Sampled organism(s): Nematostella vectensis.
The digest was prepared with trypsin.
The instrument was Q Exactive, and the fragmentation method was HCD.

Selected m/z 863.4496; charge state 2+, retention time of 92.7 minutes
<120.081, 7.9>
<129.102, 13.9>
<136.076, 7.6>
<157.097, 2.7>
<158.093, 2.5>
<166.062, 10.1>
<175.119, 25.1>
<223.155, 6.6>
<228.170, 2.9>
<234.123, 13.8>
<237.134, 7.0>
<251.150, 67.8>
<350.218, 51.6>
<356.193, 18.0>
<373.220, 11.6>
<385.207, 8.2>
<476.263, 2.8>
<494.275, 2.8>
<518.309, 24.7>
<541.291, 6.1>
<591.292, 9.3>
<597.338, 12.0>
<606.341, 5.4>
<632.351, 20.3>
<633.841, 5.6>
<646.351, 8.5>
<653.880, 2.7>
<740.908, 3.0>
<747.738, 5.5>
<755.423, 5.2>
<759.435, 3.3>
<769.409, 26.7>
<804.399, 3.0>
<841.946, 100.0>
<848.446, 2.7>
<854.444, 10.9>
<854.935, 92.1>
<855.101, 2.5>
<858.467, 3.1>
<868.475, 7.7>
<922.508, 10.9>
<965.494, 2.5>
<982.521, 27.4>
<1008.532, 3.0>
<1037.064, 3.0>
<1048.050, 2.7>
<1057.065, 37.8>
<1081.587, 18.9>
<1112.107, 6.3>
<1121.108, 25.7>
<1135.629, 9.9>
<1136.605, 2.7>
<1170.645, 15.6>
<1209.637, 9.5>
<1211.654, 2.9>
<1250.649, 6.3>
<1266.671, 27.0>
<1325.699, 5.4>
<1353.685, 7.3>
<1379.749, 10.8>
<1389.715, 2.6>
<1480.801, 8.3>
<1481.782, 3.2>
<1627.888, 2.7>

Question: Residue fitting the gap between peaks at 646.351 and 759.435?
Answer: A difference of 113.084 is observed; it matches leucine or isoleucine (L/I), residue mass 113.084.

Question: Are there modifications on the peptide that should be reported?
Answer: Yes, the peptide has carbamylation on the N-terminus.

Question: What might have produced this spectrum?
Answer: (+43.01)-IYRDNVYLSSVPTR
Confidence: very likely

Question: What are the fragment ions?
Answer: precursor-NH3(2+) 854.94, y1 175.12, y3-NH3 356.19, a1 129.10, y3 373.22, y8 922.51, precursor-H2O(2+) 854.44, y10 1135.63, b4 591.29, y6 646.35, internal SVPT 385.21, imm. Y 136.08, b11 1353.69, y11 1250.65, y7 759.44, b6 804.40, b3 476.26, b1 157.10, y12-NH3 1389.72, y1-NH3 158.09

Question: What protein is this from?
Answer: 3-keto-disaccharide hydrolase domain-containing protein (NEMVEDRAFT_v1g246689, A7SQ30), residues 524 to 537.